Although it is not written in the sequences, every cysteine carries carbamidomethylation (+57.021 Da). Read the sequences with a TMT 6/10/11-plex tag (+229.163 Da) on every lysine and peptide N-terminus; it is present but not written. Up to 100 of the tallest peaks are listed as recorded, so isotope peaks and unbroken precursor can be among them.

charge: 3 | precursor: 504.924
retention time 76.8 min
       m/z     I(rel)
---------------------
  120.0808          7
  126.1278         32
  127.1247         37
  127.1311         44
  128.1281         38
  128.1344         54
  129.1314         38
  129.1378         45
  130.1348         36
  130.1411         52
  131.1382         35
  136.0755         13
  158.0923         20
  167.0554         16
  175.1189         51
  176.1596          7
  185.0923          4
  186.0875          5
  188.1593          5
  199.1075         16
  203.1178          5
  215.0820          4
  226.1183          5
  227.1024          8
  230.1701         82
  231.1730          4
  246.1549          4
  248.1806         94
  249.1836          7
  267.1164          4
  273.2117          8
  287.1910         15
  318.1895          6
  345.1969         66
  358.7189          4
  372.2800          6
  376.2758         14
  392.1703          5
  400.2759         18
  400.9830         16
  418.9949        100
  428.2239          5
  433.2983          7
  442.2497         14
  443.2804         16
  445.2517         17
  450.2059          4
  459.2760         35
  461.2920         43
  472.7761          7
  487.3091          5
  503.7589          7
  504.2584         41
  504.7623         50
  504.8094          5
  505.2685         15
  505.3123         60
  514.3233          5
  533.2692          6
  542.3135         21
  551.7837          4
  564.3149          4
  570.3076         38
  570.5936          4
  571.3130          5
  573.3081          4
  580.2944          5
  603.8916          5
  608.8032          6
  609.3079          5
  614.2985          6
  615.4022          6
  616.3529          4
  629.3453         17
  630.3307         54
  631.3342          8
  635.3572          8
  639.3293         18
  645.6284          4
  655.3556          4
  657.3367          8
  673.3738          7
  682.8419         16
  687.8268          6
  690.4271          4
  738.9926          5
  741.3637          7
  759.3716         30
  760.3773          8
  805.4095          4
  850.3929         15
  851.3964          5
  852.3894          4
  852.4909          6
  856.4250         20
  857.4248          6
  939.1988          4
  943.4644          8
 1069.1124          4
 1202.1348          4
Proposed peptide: DPQSPEGQAQAR, very strong, 99%
Modifications: only the fixed ones
Bond coverage: 10 of 11
Protein: Paralemmin-3 (PALM3, A6NDB9)
Taxon: Homo sapiens
Explained peaks: y1 +R 175.1189; y2 +A 246.1549; y4 +AQ 445.2517; y5 +Q 573.3081; y6 +G 630.3307; y7 +E 759.3716; y8 +P 856.4250; y9 +S 943.4644; b1 +D 345.1969; b2 +P 442.2497; b3 +Q 570.3076; b4 +S 657.3367; y1-NH3 158.0923; y4-NH3 428.2239; y7-H2O 741.3637; b4-H2O 639.3293; a3 542.3135; a4 629.3453; cleaved tag 230.1701; tag reporter 126.1278; tag reporter 127.1247; tag reporter 127.1311; tag reporter 128.1281; tag reporter 128.1344; tag reporter 129.1314; tag reporter 129.1378; tag reporter 130.1348; tag reporter 130.1411; tag reporter 131.1382; cleaved tag M+1 231.1730; b3 M+1 571.3130; y6 M+1 631.3342; y7 M+1 760.3773; y8 M+1 857.4248

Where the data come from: This sample is of Homo sapiens origin. The proteins were cleaved with trypsin. Measured on Q Exactive (HCD).